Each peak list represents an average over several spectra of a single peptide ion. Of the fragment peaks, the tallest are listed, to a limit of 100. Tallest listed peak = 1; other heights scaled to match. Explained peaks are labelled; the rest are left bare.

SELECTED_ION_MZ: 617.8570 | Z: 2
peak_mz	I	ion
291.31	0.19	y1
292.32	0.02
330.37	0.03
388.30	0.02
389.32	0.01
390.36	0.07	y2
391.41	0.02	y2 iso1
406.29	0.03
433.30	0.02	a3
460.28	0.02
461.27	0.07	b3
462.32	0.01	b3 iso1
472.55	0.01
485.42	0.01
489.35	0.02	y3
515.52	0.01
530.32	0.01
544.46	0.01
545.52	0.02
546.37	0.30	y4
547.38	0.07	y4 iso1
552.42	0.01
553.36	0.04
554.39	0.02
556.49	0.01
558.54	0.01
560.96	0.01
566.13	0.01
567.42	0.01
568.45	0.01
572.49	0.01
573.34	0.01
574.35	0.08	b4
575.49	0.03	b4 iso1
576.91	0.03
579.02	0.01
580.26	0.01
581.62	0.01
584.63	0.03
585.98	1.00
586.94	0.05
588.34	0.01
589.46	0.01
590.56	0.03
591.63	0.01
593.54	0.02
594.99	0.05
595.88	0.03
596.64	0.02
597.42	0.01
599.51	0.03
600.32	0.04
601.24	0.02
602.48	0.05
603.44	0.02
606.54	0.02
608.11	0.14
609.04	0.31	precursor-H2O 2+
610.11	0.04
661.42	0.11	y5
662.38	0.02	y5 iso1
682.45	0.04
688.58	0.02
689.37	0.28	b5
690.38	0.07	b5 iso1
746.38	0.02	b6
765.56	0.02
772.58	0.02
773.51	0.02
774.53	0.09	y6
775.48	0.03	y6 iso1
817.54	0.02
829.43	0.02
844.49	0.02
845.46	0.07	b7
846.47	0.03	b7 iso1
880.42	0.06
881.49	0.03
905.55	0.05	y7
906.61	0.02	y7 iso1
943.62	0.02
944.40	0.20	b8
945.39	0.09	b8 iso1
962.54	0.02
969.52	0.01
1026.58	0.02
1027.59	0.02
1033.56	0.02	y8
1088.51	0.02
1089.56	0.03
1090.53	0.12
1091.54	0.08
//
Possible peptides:
#1 (+144.10)-GQMLDGVVK(+144.10) (firm, 99%)
PTMs: an iTRAQ 4-plex tag on the N-terminus and an iTRAQ 4-plex tag on K9 | Protein match: Polyprotein of EF-Ts, chloroplastic (PETs, Q9SZD6) | Location: 248-256 | Protein's organism: Arabidopsis thaliana | Order not shown by the fragments: none

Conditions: The material is from Arabidopsis thaliana. These are CID spectra. The fragment scans are low resolution (about ±0.5 m/z).